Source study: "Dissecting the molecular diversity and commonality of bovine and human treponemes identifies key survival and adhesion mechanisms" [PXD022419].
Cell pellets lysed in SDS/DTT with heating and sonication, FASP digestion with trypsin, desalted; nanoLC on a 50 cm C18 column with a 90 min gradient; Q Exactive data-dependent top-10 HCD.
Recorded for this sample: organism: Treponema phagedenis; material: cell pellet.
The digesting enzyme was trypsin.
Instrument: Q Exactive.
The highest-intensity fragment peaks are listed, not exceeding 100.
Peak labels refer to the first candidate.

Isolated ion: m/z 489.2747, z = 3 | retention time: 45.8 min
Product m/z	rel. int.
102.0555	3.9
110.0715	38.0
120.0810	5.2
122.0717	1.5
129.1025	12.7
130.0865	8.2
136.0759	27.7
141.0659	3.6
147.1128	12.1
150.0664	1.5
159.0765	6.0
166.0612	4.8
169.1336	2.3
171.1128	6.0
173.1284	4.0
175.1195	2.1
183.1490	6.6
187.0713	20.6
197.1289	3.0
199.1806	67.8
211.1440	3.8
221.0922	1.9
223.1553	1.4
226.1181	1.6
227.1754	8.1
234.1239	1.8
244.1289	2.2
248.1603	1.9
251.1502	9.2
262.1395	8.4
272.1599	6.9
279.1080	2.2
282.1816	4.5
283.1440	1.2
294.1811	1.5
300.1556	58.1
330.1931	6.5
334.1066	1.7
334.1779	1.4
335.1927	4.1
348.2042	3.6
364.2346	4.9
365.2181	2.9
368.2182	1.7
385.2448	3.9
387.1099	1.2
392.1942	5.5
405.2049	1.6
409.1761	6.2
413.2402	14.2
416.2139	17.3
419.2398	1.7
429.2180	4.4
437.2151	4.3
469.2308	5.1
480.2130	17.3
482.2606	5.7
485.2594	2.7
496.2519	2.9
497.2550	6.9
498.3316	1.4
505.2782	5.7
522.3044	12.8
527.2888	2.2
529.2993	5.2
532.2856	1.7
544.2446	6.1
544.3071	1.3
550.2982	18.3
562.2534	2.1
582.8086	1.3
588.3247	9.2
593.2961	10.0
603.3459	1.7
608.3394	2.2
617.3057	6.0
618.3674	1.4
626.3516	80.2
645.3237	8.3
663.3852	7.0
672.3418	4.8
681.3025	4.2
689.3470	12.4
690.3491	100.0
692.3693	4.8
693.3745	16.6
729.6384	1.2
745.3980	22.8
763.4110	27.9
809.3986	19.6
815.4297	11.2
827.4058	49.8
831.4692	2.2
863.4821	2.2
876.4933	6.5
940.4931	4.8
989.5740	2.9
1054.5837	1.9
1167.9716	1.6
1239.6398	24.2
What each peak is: y1 +K 147.1128; y2 +D 262.1395; y3 +M(ox) 409.1761; y4 +A 480.2130; y5 +I 593.2961; y6 +P 690.3491; y7 +H 827.4058; y8 +I 940.4931; y9++ +L 527.2888; y11 +GE 1239.6398; b2 +II 227.1754; b4 +GE 413.2402; y1-H2O 129.1025; y1-NH3 130.0865; y2-H2O 244.1289; y4-CH4SO 416.2139; y5-CH4SO 529.2993; y6-CH4SO 626.3516; y6-H2O 672.3418; y7-CH4SO 763.4110; y7-H2O 809.3986; y7-H2O++ 405.2049; y8-CH4SO 876.4933; y9-CH4SO 989.5740; y10-H2O++ 582.8086; a2 199.1806; a4 385.2448; int(GE-CO) 159.0765; int(IG) 171.1128; int(PI-CO) 183.1490; int(GE) 187.0713; int(PI) 211.1440; int(IH-CO) 223.1553; int(IH) 251.1502; int(PIA) 282.1816; int(IGE) 300.1556; int(AM(ox)D) 334.1066; int(IHP) 348.2042; int(LIH) 364.2346; int(HPIA) 419.2398; int(PIAM(ox)) 429.2180; int(PIAM(ox)D) 544.2446; imm(E) 102.0555; imm(H) 110.0715
Best match: IIGELIHPIAM(ox)DK - 99%
Modifications: oxidation on M11
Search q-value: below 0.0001
Precursor neutral mass: 1464.802 Da